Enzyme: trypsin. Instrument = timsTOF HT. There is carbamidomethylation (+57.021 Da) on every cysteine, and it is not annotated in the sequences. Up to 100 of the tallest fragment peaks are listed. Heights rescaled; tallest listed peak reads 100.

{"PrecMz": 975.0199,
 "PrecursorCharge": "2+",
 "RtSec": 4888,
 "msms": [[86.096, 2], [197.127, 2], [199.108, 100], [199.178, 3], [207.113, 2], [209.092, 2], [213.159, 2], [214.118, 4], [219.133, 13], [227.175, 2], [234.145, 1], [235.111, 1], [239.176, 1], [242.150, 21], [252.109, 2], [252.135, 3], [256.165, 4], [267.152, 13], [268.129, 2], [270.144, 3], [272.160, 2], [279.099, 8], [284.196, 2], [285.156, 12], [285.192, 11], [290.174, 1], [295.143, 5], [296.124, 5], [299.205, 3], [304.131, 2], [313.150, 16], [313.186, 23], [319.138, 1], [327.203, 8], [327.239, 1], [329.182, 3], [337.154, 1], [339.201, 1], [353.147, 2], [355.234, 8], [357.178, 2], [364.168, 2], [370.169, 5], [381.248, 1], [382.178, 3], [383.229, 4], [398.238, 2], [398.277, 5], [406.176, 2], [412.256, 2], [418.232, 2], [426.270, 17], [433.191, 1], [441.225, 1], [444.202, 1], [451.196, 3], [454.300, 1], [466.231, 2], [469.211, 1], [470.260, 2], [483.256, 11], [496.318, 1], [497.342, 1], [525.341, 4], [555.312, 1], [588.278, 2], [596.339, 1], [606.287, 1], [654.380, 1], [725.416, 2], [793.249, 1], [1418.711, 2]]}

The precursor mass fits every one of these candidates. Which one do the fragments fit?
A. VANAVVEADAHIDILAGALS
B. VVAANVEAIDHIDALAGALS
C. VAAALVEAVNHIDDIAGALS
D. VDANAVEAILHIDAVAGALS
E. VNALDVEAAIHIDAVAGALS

It's C: VAAALVEAVNHIDDIAGALS.

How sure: confident, 99%
Matched peaks: 313.186 = b4, 242.150 = b3, 426.270 = b5, 219.133 = y2, 285.156 = int(AVN), 285.192 = a4, 327.203 = int(AAAL), 355.234 = int(AALV), 398.277 = a5, 525.341 = b6, 256.165 = int(AAL), 214.118 = int(AAA), 329.182 = y4-18, 1418.711 = b14, 272.160 = y3-18, 86.096 = L/I immonium, 284.196 = int(ALV), 357.178 = int(DIAG), 418.232 = y5, 725.416 = b8, 497.342 = a6, 290.174 = y3, 654.380 = b7